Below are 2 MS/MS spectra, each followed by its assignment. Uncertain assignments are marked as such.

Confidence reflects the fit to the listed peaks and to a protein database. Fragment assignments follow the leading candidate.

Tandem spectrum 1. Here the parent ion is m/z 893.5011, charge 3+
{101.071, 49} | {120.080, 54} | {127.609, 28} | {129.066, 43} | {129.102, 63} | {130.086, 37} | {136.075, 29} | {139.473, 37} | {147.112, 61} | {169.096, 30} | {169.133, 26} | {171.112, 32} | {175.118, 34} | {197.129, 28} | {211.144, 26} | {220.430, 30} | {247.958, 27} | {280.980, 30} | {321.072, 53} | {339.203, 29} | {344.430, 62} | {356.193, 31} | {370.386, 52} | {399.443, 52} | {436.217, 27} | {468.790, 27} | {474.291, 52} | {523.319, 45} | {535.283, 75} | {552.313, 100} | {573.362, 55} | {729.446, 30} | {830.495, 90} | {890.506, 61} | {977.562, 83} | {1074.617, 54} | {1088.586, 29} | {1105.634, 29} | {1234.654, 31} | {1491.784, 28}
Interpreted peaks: 147.112 [y1+ +K] | 474.291 [y4+ +DLV] | 573.362 [y5+ +V] | 729.446 [y7+ +GV] | 830.495 [y8+ +T] | 977.562 [y9+ +F] | 1105.634 [y10+ +Q] | 1234.654 [y11+ +E] | 1491.784 [y14+ +GAE] | 171.112 [b2+ +LG] | 356.193 [b4+ +AN] | 552.313 [b6+ +PV] | 890.506 [b9+ +PLQ] | 1074.617 [b11+ +LA] | 129.102 [y1-H2O+] | 130.086 [y1-NH3+] | 1088.586 [y10-NH3+] | 436.217 [b5-NH3+] | 535.283 [b6-NH3+] | 129.066 [int(GA)] | 169.133 [int(PV-CO)] | 197.129 [int(PV)] | 211.144 [int(PL)] | 339.203 [int(PLQ)] | 523.319 [int(PLQLA)] | 101.071 [imm(Q)] | 120.080 [imm(F)]
What it could be: {"LGANPVPLQLAIGAEEQFTGVVDLVK": "75%", "something unlisted": "25%"}

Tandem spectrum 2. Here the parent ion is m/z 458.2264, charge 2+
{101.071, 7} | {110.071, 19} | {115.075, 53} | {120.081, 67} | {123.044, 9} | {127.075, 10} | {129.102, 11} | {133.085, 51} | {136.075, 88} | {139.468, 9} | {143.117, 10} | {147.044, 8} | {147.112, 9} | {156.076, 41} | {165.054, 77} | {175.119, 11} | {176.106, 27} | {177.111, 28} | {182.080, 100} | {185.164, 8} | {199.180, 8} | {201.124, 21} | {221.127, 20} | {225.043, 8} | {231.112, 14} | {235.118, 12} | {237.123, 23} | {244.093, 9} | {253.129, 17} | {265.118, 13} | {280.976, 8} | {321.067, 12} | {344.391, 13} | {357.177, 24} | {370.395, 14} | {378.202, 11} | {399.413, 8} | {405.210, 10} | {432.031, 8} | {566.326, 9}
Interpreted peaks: 182.080 [y1+ +Y] | 265.118 [b2+ +TY] | 378.202 [b3+ +I] | 237.123 [a2+] | 357.177 [int(IQD)] | 405.210 [int(YIQ)] | 101.071 [imm(Q)] | 136.075 [imm(Y)]
What it could be: {"TYIQDIY": "80%", "something unlisted": "20%"}

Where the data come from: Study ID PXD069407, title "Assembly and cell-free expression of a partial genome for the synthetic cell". Sample details: material: cell-free expression reaction (PURE system); time: 16 h at 37 °C; extract: tryptic digest. Proteolysis was carried out with trypsin. The instrument was Q Exactive.